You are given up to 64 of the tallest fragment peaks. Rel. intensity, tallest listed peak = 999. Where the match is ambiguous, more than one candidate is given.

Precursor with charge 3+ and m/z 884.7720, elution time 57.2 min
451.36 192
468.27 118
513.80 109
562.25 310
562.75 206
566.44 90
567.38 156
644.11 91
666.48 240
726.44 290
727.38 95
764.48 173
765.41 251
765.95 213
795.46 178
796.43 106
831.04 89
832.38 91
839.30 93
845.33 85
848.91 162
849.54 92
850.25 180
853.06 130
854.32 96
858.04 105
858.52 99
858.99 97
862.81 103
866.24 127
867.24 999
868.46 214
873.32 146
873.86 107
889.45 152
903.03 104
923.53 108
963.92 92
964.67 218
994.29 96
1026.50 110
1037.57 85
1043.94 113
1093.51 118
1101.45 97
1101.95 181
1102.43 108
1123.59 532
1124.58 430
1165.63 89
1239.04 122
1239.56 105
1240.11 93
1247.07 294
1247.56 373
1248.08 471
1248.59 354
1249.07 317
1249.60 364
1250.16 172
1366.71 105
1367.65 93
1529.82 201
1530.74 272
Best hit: [TMTpro]-YVVEQNQSNYPHYC[Carbamidomethyl]DK[TMTpro] - confident
Precursor error: +0.2 ppm; Share of listed intensity explained: 38%; Backbone bonds with an ion: 14 of 15; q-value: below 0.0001; Neutral mass: 2651.294 Da; Order not shown by the fragments: S8-N9
Fragment ions:
1123.59 → y6
1124.58 → y6 M+1
562.25 → y6^2
726.44 → y3
765.41 → b10^2
666.48 → b3
1529.82 → b10
451.36 → y1
795.46 → b4
567.38 → b2
889.45 → y4
468.27 → b1
1043.94 → b14^2 or y14^2
1026.50 → y5
513.80 → y5^2
923.53 → b5
796.43 → b4 M+1
1366.71 → b9
1101.45 → b15^2
994.29 → y13^2
727.38 → y3 M+1
1367.65 → b9 M+1
963.92 → b13^2
566.44 → y2
1165.63 → b7
1037.57 → b6

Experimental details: The sample originates from Streptomyces formicae. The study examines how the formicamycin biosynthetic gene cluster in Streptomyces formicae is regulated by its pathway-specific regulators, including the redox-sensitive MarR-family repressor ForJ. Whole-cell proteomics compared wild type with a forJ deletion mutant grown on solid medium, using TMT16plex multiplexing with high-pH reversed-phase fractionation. The proteins underwent trypsin digestion. Run on Orbitrap Eclipse, fragmented with CID. MS2 resolution: low (0.5 m/z tolerance).